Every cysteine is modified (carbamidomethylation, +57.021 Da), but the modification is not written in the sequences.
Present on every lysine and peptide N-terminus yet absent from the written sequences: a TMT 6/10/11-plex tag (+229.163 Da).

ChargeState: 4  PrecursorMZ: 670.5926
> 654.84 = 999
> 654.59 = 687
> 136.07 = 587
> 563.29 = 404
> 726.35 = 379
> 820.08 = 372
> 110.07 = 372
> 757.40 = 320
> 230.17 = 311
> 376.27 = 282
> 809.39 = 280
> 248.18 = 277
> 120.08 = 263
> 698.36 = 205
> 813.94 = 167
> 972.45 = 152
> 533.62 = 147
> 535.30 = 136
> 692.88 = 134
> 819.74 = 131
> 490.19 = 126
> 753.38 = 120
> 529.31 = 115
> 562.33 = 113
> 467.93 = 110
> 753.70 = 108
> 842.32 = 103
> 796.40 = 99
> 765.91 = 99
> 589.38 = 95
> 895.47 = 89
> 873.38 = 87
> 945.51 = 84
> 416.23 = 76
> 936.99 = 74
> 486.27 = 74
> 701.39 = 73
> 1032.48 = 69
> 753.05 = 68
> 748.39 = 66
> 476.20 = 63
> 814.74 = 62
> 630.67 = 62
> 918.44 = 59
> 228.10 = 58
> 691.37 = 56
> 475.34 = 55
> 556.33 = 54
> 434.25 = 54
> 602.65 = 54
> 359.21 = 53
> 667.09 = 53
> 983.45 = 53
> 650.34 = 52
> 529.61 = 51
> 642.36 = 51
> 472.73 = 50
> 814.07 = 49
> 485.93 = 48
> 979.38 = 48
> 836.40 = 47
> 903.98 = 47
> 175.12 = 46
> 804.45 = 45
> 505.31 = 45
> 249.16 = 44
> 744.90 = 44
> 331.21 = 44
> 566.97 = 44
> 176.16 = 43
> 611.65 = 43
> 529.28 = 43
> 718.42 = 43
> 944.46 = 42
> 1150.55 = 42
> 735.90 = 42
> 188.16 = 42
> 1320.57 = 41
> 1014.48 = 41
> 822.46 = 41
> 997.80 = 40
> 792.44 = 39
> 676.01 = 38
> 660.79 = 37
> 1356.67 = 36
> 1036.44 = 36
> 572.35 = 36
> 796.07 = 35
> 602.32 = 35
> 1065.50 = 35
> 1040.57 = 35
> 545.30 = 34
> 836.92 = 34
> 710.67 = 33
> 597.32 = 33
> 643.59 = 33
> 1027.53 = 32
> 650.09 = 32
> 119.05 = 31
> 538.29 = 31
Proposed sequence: EGFYM[+15.9949]YIETSRPRLEGEK
Conf.: 0.99
Modified residues: oxidation on M5
Formula: C114[13C]8H189N27[15N]2O36S
Bond coverage: 15 of 17
From protein: MAM domain-containing glycosylphosphatidylinositol anchor protein 2 (Mdga2, P60755)
Protein positions: 788-805
Residues whose order the peaks leave open: S10-R11, P12-R13
Annotation:
parent-CH4SO^4 13C	654.84
parent-CH4SO^4	654.59
imm(Y)	136.07
b(3)	563.29
b(4)	726.35
y(11)-NH3^2	757.40
intact tag	230.17
y(1)	376.27
b(5)-CH4SO	809.39
imm(F)	120.08
a(4)	698.36
y(12)-NH3^2	813.94
b(6)-CH4SO	972.45
a(3)	535.30
y(10)-NH3^2	692.88
y(7)^2	529.31
y(3)	562.33
y(10)^3	467.93
y(11)^2	765.91
y(13)-NH3^2	895.47
b(5)	873.38
b(2)	416.23
y(10)^2	701.39
y(4)	691.37
y(9)^3	434.25
b(1)	359.21
y(9)-NH3^2	642.36
y(13)^2	903.98
y(5)	804.45
y(2)	505.31
a(1)	331.21
y(12)^2	822.46
b(6)	1036.44
y(7)-NH3	1040.57
y(3)-NH3	545.30

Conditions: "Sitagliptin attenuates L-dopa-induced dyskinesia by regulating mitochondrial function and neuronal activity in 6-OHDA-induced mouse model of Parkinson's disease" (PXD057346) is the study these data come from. Species of origin: Mus musculus. The protease used was trypsin. Setup: Orbitrap Exploris 240, HCD.